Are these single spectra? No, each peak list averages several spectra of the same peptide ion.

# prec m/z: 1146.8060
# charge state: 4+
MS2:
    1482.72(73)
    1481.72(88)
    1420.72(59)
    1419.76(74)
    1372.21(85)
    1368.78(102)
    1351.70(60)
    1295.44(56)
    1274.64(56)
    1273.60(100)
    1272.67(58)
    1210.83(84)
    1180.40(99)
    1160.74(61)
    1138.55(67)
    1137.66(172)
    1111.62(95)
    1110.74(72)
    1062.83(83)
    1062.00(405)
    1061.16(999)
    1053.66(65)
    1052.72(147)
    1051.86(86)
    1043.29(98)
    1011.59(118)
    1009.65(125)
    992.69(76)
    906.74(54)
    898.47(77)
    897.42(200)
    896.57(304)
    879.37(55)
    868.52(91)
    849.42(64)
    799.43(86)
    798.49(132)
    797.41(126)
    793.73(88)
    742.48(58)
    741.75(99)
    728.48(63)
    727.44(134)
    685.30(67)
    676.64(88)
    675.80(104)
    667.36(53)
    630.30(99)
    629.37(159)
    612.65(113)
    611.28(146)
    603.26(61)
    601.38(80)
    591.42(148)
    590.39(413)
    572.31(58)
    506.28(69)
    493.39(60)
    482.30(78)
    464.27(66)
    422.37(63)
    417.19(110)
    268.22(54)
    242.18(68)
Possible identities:
* SGVHTFPAVLQSSGLYSLSSMVTVPASSSGQTFTC(cam)N(deam)VAHPASSTK [good, 90%]
PTMs: carbamidomethylation on C35 and deamidation on N36
Elemental formula: C198H311N53O68S2
Theoretical neutral mass: 4583.1948 Da
Bond coverage: 14 of 44
Order not shown by the fragments: S1-T5, P7-A8, S12-G14, Y16-F33, T34-V37, S42-K45
Fragment matches: 422.37 is y4, 464.27 is b5-H2O, 482.30 is b5, 493.39 is y5, 572.31 is y6-H2O, 590.39 is y6, 591.42 is y6 13C, 601.38 is a6, 611.28 is b6-H2O, 629.37 is b6, 727.44 is y7, 728.48 is y7 13C, 741.75 is b15(2+), 797.41 is b8, 798.49 is y8, 799.43 is y8 13C, 868.52 is a9, 896.57 is b9, 897.42 is b9 13C, 1009.65 is b10, 1137.66 is b11, 1138.55 is b11 13C, 1273.60 is y12, 1351.70 is b14-NH3, 1368.78 is b14, 1481.72 is b15, 1482.72 is b15 13C

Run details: The origin of the sample is Escherichia coli. Fragmentation by HCD. Low-resolution MS/MS; allow 0.5 m/z on fragment masses.